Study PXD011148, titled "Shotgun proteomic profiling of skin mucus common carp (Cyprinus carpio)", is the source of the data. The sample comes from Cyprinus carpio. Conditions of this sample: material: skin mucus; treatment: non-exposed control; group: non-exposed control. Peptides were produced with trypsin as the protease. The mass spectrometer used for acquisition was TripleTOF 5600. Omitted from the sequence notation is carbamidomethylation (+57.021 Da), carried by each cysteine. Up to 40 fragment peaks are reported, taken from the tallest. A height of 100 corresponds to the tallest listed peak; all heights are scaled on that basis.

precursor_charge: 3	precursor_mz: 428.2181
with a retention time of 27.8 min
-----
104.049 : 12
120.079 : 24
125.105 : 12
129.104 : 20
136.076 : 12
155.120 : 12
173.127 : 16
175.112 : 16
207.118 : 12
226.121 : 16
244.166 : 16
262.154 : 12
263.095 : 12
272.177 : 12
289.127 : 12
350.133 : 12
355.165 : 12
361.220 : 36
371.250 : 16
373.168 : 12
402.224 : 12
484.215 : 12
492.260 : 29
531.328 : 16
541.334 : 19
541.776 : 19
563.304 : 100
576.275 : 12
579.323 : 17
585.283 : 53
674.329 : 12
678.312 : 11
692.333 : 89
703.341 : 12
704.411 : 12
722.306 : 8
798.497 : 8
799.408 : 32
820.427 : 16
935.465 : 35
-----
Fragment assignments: y2 = 262.154, y3 = 361.220, y4 = 492.260, y5 = 563.304, y6 = 692.333, y7 = 820.427, y8 = 935.465, y9²⁺ = 541.776, y10²⁺ = 585.283, y6-H2O = 674.329, y10-H2O²⁺ = 576.275, b6-NH3 = 703.341, a2 = 173.127, int. SFD = 350.133, immonium F = 120.079
Potential peptides:
* LSFDKEAMVSR | 0.99
Molecular formula: C55H91N15O18S
Theoretical neutral mass: 1281.6387 Da
Precursor error: -4.9 ppm
Intensity explained: 58%
Stretches of unproven order: S10-R11